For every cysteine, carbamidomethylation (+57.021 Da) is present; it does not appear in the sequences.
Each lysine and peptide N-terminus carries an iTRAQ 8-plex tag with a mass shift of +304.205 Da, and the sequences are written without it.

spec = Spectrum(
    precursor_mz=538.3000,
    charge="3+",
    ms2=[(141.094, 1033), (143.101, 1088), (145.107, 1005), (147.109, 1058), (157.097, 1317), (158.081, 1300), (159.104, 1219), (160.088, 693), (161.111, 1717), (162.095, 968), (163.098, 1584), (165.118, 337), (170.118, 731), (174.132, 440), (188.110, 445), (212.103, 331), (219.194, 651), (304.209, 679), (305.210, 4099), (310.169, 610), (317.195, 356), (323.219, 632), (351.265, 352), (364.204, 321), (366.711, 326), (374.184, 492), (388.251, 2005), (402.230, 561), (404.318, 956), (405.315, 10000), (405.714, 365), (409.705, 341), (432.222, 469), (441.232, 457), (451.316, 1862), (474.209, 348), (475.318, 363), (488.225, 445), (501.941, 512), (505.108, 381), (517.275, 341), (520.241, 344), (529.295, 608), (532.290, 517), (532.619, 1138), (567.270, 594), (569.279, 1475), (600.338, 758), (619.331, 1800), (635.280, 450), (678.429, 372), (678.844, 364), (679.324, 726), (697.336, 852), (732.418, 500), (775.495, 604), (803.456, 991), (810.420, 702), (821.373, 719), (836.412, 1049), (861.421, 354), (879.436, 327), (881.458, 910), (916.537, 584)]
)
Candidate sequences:
1. ANEIALQHDAAR: 0.90
Error: +9.0 ppm
Matched intensity: 27%
Cleavages seen: 7 of 11
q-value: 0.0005
Protein match: PUM-HD domain-containing protein (PTTT1_LOCUS25098, A0A8J9S7U6)
Organism: Phaeodactylum tricornutum
Measured neutral mass: 1611.878 Da
Annotation: 305.210 (tag ion), 619.331 (b3), 569.279 (y5), 532.619 (precursor-NH3+++), 803.456 (b5), 881.458 (y8), 697.336 (y6), 679.324 (y6-H2O), 810.420 (y7), 916.537 (b6), 532.290 (precursor-H2O+++), 732.418 (b4), 432.222 (y4), 441.232 (y8++), 405.714 (y7++), 317.195 (y3)

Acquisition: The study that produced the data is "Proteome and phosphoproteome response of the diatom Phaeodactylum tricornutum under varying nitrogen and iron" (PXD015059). Species sampled: Phaeodactylum tricornutum. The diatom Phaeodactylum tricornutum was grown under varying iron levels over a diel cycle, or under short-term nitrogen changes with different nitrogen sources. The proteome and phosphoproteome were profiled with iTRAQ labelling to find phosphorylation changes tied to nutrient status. Conditions of this sample: material: cells. The digestion used trypsin. Source instrument: LTQ Orbitrap Velos.